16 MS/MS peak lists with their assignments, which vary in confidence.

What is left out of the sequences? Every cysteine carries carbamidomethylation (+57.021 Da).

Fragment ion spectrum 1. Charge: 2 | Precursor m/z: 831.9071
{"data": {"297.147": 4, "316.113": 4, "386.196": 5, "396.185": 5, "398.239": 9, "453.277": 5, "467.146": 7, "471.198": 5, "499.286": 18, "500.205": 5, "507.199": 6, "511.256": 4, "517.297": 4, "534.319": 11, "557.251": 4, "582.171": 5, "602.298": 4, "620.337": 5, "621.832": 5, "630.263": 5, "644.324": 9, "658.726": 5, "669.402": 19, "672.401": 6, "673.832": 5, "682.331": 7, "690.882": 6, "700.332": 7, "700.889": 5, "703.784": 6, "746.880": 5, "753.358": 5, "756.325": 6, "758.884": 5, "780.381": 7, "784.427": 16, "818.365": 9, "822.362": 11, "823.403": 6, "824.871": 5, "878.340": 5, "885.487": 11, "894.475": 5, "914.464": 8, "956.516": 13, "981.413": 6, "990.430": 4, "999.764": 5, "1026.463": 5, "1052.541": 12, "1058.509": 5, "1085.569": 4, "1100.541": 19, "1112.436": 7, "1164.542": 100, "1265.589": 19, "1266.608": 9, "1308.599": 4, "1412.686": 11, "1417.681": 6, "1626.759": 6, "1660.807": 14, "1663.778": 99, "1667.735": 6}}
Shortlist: {"NLGLTPM[+15.9949]DQGSLMAAK": 0.55}
Neutral mass: 1661.800 Da
Peaks accounted for:
m/z 398.239: b4
m/z 499.286: b5
m/z 620.337: y6
m/z 823.403: precursor-NH3++
m/z 1026.463: b10-NH3
m/z 1100.541: y11-CH4SO
m/z 1164.542: y11
m/z 1265.589: y12
m/z 1417.681: y14-H2O

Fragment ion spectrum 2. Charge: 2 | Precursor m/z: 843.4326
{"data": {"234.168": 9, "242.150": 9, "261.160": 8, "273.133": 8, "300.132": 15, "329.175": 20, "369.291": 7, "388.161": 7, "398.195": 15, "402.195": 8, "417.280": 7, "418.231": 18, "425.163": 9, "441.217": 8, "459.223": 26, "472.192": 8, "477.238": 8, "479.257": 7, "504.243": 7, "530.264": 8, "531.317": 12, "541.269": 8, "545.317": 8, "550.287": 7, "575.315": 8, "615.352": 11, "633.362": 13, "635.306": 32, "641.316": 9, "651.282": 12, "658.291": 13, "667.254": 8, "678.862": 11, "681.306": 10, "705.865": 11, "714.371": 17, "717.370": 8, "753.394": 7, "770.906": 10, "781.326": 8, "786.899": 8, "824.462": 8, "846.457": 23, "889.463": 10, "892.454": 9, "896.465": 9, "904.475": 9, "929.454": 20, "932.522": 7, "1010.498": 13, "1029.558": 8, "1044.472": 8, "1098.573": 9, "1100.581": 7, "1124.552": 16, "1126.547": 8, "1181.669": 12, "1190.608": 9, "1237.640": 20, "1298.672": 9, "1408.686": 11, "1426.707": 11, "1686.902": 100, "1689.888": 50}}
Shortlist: {"IFSTLNEFVSHYTK": 0.90}
Error: +2.7 ppm | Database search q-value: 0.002 | Neutral mass: 1684.851 Da
Peaks accounted for:
m/z 261.160: b2
m/z 530.264: y4-H2O
m/z 635.306: y5
m/z 717.370: y6-NH3
m/z 786.899: y13++
m/z 1010.498: y8
m/z 1124.552: y9
m/z 1237.640: y10
m/z 1408.686: y12-NH3

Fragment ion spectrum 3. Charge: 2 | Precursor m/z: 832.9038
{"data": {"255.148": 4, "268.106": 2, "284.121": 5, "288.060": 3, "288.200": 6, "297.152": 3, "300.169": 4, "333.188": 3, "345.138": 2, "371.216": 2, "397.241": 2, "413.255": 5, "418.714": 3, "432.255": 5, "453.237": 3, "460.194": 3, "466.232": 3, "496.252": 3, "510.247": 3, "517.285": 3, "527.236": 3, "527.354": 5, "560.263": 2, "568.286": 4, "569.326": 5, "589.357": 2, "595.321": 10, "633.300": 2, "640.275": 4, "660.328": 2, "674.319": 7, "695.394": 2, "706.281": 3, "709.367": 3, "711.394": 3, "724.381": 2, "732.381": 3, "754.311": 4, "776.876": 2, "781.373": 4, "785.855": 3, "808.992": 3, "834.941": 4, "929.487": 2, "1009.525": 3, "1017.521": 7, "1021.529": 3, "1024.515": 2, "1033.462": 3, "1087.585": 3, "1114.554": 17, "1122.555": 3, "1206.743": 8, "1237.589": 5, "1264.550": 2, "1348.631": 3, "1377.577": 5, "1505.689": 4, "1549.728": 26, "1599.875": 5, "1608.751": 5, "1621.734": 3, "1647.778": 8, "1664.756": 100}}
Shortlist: {"WLQDNAENVYVWK": 0.90}
Error: -3.8 ppm | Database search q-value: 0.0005 | Neutral mass: 1663.793 Da
Peaks accounted for:
m/z 300.169: b2
m/z 333.188: y2
m/z 432.255: y3
m/z 496.252: y8-NH3++
m/z 595.321: y4
m/z 640.275: b5-NH3
m/z 674.319: y11-H2O++
m/z 1122.555: y9
m/z 1237.589: y10
m/z 1348.631: y11-NH3

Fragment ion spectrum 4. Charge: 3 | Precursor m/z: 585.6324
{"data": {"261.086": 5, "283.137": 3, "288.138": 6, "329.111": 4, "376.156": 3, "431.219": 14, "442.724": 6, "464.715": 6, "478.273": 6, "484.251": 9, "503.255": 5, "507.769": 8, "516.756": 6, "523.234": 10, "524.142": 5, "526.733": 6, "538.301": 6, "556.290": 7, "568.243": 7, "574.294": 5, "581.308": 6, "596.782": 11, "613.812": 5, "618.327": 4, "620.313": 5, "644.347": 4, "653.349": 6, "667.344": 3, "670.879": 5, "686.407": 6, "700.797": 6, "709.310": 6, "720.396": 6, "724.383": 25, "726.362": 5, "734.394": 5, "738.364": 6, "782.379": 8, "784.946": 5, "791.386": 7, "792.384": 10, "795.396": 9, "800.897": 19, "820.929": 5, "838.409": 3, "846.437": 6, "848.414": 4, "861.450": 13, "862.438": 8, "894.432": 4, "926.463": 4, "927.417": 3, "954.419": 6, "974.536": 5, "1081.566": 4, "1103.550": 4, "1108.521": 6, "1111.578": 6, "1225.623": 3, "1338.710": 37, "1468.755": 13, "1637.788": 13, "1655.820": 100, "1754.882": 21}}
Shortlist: {"VGMEINHLHALFMSR": 0.99}
Error: -0.1 ppm | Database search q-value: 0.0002 | Neutral mass: 1753.875 Da
Peaks accounted for:
m/z 288.138: b3
m/z 431.219: y7++
m/z 523.234: y4-NH3
m/z 556.290: y9++
m/z 653.349: y5
m/z 724.383: y6
m/z 734.394: y12++
m/z 738.364: b13-H2O++
m/z 782.379: b14-NH3++
m/z 791.386: y13-NH3++
m/z 861.450: y7
m/z 894.432: b8
m/z 974.536: y8
m/z 1111.578: y9
m/z 1225.623: y10
m/z 1338.710: y11
m/z 1637.788: y14-H2O
m/z 1655.820: y14
m/z 1754.882: precursor

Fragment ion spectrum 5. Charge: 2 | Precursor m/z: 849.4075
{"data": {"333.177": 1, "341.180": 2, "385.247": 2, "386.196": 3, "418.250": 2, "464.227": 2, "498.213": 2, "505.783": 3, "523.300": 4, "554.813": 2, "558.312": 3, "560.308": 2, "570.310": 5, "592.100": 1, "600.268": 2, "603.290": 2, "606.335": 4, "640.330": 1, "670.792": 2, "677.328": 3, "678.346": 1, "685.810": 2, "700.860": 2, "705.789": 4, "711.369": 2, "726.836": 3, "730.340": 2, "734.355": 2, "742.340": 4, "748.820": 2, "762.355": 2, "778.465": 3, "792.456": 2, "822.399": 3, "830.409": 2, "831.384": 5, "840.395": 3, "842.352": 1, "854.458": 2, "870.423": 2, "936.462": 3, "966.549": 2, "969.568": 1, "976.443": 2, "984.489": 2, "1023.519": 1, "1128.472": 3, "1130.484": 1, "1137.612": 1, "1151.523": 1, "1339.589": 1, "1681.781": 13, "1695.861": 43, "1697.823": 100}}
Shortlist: {"TILGNAHDNSEELER": 0.90}
Error: -0.7 ppm | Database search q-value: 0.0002 | Neutral mass: 1696.800 Da
Peaks accounted for:
m/z 385.247: b4
m/z 600.268: y10++
m/z 685.810: y12++
m/z 742.340: y13++
m/z 762.355: y6
m/z 822.399: b8
m/z 840.395: precursor-H2O++
m/z 936.462: b9
m/z 1128.472: y9

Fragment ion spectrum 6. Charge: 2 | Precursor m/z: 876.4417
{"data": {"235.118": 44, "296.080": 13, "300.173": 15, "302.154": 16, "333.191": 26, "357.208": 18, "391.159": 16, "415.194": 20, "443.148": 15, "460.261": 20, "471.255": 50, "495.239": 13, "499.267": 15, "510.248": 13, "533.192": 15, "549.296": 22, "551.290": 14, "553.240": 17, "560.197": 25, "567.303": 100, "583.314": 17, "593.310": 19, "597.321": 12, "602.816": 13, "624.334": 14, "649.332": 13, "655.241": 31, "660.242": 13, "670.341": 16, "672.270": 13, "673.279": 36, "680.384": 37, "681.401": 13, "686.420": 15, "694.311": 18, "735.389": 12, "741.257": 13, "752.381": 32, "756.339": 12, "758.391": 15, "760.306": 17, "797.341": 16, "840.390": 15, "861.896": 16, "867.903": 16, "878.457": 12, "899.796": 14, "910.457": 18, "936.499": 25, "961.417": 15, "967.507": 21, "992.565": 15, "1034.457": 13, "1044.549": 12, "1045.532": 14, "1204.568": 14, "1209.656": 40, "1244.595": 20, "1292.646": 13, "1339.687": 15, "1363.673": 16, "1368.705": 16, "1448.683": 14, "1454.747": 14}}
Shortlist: {"LWDEESAQLLPHWK": 0.99}
Error: +0.6 ppm | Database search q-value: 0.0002 | Neutral mass: 1750.869 Da
Peaks accounted for:
m/z 300.173: b2
m/z 333.191: y2
m/z 415.194: b3
m/z 560.197: internal-WDEE
m/z 567.303: y4
m/z 673.279: b5
m/z 680.384: y5
m/z 760.306: b6
m/z 992.565: y8

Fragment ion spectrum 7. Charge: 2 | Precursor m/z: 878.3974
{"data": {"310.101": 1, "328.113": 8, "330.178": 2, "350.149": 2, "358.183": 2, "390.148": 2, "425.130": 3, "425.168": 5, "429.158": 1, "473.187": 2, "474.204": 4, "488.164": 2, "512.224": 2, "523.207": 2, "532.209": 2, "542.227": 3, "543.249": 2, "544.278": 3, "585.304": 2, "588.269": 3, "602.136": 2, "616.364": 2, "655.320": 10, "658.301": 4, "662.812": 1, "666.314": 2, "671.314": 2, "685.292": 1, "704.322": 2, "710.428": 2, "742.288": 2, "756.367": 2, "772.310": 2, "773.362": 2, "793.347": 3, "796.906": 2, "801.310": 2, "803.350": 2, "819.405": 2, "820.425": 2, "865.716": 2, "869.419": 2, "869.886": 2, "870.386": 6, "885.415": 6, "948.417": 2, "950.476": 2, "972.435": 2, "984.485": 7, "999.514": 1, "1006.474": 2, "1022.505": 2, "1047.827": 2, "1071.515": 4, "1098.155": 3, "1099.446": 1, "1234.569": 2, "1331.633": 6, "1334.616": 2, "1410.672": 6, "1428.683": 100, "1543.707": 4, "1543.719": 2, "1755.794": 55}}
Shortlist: {"DPDPPYSVETPYGYR": 0.99}
Error: +0.8 ppm | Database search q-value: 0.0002 | Neutral mass: 1754.780 Da
Peaks accounted for:
m/z 310.101: b3-H2O
m/z 328.113: b3
m/z 425.168: b4
m/z 544.278: internal-PPYSV
m/z 655.320: y5
m/z 666.314: y11++
m/z 685.292: b6
m/z 756.367: y6
m/z 772.310: b7
m/z 869.886: precursor-NH3++
m/z 885.415: y7
m/z 984.485: y8
m/z 1071.515: y9
m/z 1234.569: y10
m/z 1331.633: y11
m/z 1410.672: y12-H2O
m/z 1428.683: y12
m/z 1543.707: y13
m/z 1755.794: precursor

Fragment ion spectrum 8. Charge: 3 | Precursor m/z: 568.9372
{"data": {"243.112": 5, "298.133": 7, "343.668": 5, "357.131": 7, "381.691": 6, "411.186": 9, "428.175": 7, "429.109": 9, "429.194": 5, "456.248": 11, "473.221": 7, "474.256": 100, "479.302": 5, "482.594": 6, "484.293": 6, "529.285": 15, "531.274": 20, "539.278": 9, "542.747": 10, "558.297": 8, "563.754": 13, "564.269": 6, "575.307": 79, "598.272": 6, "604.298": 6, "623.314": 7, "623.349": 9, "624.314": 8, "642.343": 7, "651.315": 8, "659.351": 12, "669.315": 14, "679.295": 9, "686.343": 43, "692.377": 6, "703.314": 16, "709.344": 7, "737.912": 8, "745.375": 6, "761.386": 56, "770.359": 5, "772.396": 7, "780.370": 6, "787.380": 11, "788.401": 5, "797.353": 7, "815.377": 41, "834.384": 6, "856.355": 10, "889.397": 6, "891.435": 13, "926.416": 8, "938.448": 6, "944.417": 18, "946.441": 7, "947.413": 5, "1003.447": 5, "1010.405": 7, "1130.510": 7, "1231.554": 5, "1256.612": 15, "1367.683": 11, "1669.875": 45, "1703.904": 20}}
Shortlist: {"KGEELEEEWTPTEK": 0.90}
Error: +0.4 ppm | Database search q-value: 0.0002 | Neutral mass: 1703.790 Da
Peaks accounted for:
m/z 343.668: b6++
m/z 456.248: y4-H2O
m/z 474.256: y4
m/z 539.278: b5-H2O
m/z 575.307: y5
m/z 669.315: b6-NH3
m/z 686.343: b6
m/z 761.386: y6
m/z 797.353: b7-H2O
m/z 815.377: b7
m/z 926.416: b8-H2O
m/z 944.417: b8
m/z 1130.510: b9
m/z 1231.554: b10

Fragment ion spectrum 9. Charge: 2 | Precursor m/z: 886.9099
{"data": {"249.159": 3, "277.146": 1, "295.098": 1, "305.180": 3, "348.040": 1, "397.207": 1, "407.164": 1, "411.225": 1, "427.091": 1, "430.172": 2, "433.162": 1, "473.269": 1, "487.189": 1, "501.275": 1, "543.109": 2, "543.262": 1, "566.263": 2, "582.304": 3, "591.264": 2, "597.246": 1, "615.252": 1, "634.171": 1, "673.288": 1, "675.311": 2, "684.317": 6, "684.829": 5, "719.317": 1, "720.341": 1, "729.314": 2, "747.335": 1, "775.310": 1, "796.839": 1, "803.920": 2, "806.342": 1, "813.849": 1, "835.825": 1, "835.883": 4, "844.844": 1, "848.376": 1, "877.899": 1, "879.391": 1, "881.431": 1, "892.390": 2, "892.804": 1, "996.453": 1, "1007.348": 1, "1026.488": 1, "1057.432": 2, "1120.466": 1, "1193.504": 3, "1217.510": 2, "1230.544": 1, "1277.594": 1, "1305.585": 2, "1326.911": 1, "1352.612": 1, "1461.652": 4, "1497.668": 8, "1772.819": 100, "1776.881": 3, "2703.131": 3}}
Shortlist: {"YLEHGEYEGNLYGTK": 0.90}
Error: -0.0 ppm | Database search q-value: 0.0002 | Neutral mass: 1771.805 Da
Peaks accounted for:
m/z 249.159: a2
m/z 305.180: y3
m/z 543.262: b4
m/z 675.311: y12-H2O++
m/z 684.317: y12++
m/z 729.314: b6
m/z 813.849: b14++
m/z 877.899: precursor-H2O++
m/z 881.431: y8
m/z 892.390: b7
m/z 1026.488: y9-H2O
m/z 1230.544: y11
m/z 1305.585: b11

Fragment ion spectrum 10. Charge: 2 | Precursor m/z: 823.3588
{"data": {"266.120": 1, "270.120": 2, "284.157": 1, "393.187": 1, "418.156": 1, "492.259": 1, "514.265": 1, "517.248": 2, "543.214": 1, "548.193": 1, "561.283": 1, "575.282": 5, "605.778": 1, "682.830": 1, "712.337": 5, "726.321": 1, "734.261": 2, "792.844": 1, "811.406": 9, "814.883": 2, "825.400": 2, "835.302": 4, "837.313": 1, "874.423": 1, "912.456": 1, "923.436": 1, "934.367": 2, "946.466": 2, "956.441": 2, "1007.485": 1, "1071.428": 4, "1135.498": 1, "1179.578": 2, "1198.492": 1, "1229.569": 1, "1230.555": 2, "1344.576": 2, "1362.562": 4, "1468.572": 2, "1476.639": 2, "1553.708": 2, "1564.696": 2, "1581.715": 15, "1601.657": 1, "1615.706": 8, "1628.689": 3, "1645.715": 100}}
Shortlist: {"ESTLDECLSYLCR": 0.60}
Neutral mass: 1644.703 Da
Peaks accounted for:
m/z 811.406: y6
m/z 835.302: b7
m/z 1198.492: b10
m/z 1645.715: precursor

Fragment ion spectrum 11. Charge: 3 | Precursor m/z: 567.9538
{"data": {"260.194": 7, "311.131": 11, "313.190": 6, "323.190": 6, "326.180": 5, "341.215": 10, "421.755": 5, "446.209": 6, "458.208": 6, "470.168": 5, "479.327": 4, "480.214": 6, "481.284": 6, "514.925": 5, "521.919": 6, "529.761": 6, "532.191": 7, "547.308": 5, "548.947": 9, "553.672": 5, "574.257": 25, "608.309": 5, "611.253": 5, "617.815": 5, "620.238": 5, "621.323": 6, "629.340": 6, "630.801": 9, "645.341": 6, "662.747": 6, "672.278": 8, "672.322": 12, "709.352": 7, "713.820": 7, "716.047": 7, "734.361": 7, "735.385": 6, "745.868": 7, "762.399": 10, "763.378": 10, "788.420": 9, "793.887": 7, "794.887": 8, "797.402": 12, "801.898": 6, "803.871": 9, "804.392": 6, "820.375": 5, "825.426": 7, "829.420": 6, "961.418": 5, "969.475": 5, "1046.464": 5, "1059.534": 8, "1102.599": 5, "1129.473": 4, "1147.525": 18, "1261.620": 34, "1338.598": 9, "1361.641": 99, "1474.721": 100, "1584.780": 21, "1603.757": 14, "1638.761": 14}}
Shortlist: {"VQITLTSHDCGELTK": 0.99}
Error: -0.4 ppm | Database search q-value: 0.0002 | Neutral mass: 1700.840 Da
Peaks accounted for:
m/z 341.215: b3
m/z 480.214: y8++
m/z 547.308: y5
m/z 574.257: y10++
m/z 630.801: y11++
m/z 672.322: y12-H2O++
m/z 801.898: y14++
m/z 1046.464: y9
m/z 1129.473: y10-H2O
m/z 1147.525: y10
m/z 1361.641: y12
m/z 1474.721: y13
m/z 1584.780: y14-H2O

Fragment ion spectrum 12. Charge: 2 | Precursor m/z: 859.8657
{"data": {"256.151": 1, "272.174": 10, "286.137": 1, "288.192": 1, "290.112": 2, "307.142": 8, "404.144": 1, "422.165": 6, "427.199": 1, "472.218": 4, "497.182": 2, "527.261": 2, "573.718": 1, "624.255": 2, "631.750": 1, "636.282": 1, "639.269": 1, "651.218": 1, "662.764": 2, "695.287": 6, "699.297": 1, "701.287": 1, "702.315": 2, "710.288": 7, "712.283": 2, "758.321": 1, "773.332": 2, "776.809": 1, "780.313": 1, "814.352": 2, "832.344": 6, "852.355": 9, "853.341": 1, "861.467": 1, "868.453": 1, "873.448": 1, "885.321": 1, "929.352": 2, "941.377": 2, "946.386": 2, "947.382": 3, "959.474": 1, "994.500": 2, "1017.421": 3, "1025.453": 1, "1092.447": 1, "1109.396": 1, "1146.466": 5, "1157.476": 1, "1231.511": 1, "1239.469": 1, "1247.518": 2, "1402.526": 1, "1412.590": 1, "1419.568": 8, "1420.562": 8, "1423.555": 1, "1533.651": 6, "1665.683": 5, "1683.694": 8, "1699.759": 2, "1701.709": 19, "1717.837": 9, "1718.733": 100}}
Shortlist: {"WLGDTEANHCLDCK": 0.99}
Error: -1.2 ppm | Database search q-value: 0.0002 | Neutral mass: 1717.717 Da
Peaks accounted for:
m/z 272.174: a2
m/z 286.137: internal-LGD
m/z 290.112: y2-NH3
m/z 307.142: y2
m/z 422.165: y3
m/z 472.218: b4
m/z 624.255: y10++
m/z 695.287: y5
m/z 701.287: y12-H2O++
m/z 702.315: b6
m/z 710.288: y12++
m/z 758.321: y13-NH3++
m/z 773.332: b7
m/z 832.344: y6
m/z 929.352: y7-NH3
m/z 946.386: y7
m/z 1017.421: y8
m/z 1146.466: y9
m/z 1247.518: y10
m/z 1402.526: y12-NH3
m/z 1412.590: b12
m/z 1419.568: y12
m/z 1420.562: y12 isotope
m/z 1718.733: precursor

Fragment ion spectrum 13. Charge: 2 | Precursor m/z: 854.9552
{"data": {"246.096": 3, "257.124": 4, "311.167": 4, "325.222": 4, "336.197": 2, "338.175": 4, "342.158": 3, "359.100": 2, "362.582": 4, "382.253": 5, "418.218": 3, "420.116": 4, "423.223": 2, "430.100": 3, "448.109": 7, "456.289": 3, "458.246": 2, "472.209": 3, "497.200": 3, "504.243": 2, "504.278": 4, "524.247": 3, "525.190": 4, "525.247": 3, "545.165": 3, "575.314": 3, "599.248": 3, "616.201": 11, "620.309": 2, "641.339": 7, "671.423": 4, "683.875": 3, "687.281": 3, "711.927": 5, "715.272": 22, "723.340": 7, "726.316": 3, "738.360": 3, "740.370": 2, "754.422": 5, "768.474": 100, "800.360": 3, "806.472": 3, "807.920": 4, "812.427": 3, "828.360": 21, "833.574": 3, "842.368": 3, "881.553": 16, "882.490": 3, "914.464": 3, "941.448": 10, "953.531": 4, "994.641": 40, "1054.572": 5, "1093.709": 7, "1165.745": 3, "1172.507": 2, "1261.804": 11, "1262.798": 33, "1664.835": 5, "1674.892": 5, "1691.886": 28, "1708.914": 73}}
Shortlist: {"QQVADLTAQLHELSR": 0.90}
Error: +3.2 ppm | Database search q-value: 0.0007 | Neutral mass: 1707.896 Da
Peaks accounted for:
m/z 257.124: b2
m/z 504.278: y4
m/z 524.247: b5-H2O
m/z 575.314: y10-H2O++
m/z 641.339: y5
m/z 754.422: y6
m/z 882.490: y7
m/z 953.531: y8
m/z 1054.572: y9
m/z 1708.914: precursor

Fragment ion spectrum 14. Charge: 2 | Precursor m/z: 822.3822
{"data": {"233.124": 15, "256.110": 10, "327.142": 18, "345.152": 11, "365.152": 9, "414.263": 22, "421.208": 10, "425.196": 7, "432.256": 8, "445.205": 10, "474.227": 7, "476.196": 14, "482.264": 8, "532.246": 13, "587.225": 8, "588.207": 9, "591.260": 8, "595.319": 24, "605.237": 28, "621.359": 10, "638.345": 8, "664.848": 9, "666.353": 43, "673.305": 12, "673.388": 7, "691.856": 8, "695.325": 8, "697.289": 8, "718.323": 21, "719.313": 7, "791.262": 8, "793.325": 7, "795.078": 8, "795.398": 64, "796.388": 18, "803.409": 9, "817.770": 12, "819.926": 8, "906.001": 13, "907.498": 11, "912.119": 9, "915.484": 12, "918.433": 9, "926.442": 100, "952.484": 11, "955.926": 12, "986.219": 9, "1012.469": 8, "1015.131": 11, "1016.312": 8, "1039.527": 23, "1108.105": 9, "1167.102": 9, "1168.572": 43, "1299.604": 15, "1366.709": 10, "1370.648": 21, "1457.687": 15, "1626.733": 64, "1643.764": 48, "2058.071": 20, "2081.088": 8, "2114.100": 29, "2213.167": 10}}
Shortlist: {"WSAMEIMEAYSVAR": 0.99}
Error: +0.9 ppm | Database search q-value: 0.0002 | Neutral mass: 1642.750 Da
Peaks accounted for:
m/z 256.110: b2-H2O
m/z 327.142: b3-H2O
m/z 345.152: b3
m/z 421.208: internal-AYSV
m/z 432.256: y4
m/z 476.196: b4
m/z 587.225: b5-H2O
m/z 595.319: y5
m/z 605.237: b5
m/z 666.353: y6
m/z 718.323: b6
m/z 795.398: y7
m/z 926.442: y8
m/z 1039.527: y9
m/z 1168.572: y10
m/z 1299.604: y11
m/z 1370.648: y12
m/z 1457.687: y13
m/z 1643.764: precursor

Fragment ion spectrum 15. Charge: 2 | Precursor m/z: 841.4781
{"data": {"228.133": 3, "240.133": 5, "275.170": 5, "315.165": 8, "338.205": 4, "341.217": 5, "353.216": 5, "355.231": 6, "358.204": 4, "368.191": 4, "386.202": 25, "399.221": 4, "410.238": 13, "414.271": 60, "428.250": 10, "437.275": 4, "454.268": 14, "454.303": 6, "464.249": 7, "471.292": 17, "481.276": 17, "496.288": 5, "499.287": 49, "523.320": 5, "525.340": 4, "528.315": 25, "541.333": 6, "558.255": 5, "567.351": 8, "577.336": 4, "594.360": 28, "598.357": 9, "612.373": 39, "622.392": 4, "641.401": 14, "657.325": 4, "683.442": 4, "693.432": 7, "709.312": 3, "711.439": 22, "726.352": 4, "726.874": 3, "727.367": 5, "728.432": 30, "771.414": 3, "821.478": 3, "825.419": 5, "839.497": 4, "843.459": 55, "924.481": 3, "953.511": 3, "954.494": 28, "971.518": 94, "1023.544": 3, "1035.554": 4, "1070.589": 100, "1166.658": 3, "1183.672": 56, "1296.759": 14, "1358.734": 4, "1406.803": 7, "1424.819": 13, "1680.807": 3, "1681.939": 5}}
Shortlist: {"ASVQLLVQDSLNPAVK": 0.99}
Error: +0.4 ppm | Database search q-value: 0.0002 | Neutral mass: 1680.942 Da
Peaks accounted for:
m/z 228.133: internal-VQ
m/z 240.133: b3-H2O
m/z 315.165: internal-SVQ
m/z 341.217: internal-VQL
m/z 368.191: b4-H2O
m/z 386.202: b4
m/z 414.271: y4
m/z 428.250: internal-SVQL
m/z 454.303: internal-VQLL
m/z 471.292: a5
m/z 481.276: b5-H2O
m/z 499.287: b5
m/z 528.315: y5
m/z 594.360: b6-H2O
m/z 612.373: b6
m/z 641.401: y6
m/z 683.442: a7
m/z 693.432: b7-H2O
m/z 711.439: b7
m/z 728.432: y7
m/z 821.478: b8-H2O
m/z 839.497: b8
m/z 843.459: y8
m/z 953.511: y9-H2O
m/z 954.494: y9-NH3
m/z 971.518: y9
m/z 1023.544: b10-H2O
m/z 1070.589: y10
m/z 1166.658: y11-NH3
m/z 1183.672: y11
m/z 1296.759: y12
m/z 1406.803: y13-H2O
m/z 1424.819: y13

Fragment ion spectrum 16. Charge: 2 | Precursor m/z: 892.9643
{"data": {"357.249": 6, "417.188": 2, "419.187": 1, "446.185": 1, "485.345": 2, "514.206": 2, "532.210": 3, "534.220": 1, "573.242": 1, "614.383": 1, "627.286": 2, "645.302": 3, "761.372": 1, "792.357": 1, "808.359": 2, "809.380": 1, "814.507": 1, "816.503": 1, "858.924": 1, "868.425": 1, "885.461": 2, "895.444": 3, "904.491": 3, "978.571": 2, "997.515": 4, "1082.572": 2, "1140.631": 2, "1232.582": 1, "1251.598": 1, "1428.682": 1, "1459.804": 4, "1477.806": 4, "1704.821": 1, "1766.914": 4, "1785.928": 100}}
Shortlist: {"GSYHSLYYSIEKPLK": 0.99}
Error: -0.2 ppm | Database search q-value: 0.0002 | Neutral mass: 1783.914 Da
Peaks accounted for:
m/z 357.249: y3
m/z 485.345: y4
m/z 514.206: b5-H2O
m/z 532.210: b5
m/z 614.383: y5
m/z 627.286: b6-H2O
m/z 645.302: b6
m/z 808.359: b7
m/z 814.507: y7
m/z 1140.631: y9
m/z 1428.682: b12
m/z 1459.804: y12-H2O
m/z 1477.806: y12

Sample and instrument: The sample originates from Homo sapiens. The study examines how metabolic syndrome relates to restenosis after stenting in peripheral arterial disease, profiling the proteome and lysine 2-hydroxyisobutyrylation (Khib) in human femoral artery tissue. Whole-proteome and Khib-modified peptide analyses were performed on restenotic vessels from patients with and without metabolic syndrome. The peptides come from proteins digested with trypsin. Run on timsTOF Pro. Fragment m/z values are singly charged equivalents where a charge could be assigned, and as recorded otherwise.